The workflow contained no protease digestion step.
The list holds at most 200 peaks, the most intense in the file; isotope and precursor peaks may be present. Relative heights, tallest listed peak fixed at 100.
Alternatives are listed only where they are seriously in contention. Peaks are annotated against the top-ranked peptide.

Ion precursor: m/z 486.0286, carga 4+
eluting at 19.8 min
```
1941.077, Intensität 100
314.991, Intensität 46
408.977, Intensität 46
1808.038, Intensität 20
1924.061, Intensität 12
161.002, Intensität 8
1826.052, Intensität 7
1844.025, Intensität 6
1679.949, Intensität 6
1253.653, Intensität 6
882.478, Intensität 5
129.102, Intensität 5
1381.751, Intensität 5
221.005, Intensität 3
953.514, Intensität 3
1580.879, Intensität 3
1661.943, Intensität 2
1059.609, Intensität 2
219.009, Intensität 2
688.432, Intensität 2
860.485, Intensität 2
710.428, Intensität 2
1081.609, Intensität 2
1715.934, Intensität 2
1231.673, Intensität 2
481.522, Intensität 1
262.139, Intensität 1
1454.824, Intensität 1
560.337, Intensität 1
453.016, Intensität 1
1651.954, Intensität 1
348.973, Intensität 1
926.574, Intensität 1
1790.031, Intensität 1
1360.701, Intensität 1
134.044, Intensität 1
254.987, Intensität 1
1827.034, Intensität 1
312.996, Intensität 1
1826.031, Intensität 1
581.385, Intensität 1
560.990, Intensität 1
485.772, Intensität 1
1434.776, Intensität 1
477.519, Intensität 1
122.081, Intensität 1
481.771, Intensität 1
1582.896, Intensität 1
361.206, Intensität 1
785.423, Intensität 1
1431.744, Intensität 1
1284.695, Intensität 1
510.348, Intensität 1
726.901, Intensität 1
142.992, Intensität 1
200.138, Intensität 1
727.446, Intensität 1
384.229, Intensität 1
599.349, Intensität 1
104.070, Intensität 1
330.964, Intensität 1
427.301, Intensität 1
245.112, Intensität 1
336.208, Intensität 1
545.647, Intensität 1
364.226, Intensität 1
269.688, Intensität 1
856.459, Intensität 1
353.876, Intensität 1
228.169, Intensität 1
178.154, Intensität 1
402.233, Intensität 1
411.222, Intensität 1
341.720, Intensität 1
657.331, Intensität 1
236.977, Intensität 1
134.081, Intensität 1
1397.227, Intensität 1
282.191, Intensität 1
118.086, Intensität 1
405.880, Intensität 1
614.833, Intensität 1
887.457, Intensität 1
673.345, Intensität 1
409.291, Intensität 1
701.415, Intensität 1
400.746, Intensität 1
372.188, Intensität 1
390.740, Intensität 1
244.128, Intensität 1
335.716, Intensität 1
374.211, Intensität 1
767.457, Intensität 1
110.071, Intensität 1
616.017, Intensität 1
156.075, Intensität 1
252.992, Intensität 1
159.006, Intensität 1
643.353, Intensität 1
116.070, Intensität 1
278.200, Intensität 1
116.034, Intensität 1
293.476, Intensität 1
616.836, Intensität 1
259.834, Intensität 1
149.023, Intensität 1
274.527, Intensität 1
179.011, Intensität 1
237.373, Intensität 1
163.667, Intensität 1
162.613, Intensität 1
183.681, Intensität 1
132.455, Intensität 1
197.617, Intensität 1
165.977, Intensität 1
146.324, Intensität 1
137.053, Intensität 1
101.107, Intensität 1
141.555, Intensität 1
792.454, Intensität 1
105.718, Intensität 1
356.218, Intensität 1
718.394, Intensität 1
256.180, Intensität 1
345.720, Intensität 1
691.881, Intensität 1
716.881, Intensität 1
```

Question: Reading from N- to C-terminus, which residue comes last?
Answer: The residue is aspartate (D).

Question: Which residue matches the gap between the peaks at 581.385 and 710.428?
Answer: Observed 129.043, residue mass 129.043, matched to glutamate (E).

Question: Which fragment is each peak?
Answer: 134.04 y1 +D, 262.14 y2 +K, 361.21 y3 +V, 560.34 y5 +AK, 688.43 y6 +K, 402.23 y7++ +D, 860.49 y8 +G, 1059.61 y10 +AK, 353.88 y10+++, 411.22 y12+++ +GD, 1360.70 y13 +E, 1431.74 y14 +A, 1715.93 y16 +RK, 1844.03 y17 +K, 510.35 b4, 581.39 b5 +A, 710.43 b6 +E, 384.23 b7++ +G, 882.48 b8 +D, 953.51 b9 +A, 1081.61 b10 +K, 1253.65 b12 +GD, 1381.75 b13 +K, 726.90 b14++ +A, 1580.88 b15 +K, 1679.95 b16 +V, 1808.04 b17 +K, 116.03 y1-H2O, 244.13 y2-H2O, 245.11 y2-NH3, 335.72 y6-H2O++, 336.21 y6-NH3++, 1826.03 y17-H2O, 282.19 b5-H2O++, 1434.78 b14-H2O, 1661.94 b16-H2O, 1790.03 b17-H2O, 1651.95 a16, 481.52 p-H2O++++, 481.77 p-NH3++++, 1941.08 p, 372.19 GDAK internal, 427.30 KAKV internal, 101.11 imm K, 1827.03 y17-H2O isotope

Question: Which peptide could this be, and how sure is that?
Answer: PKRKAEGDAKGDKAKVKD (confident)

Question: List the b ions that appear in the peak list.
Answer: b4, b5, b6, b7, b8, b9, b10, b12, b13, b14, b15, b16 and b17.